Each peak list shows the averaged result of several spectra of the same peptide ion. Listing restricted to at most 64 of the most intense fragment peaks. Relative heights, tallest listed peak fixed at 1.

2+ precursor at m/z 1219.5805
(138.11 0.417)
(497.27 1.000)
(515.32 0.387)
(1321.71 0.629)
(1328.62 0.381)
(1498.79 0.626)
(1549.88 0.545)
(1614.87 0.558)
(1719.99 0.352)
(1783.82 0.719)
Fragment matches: 1783.82 (y17); 1498.79 (y14); 1328.62 (y12)
Potential peptides:
1) AAGNEVIGIDLGTTNSC[Carbamidomethyl]VSVM[Oxidation]EGK (low)

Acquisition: The sample was obtained from Zea mays. Fragmentation = HCD. Expect fragment mass errors of up to 0.5 m/z.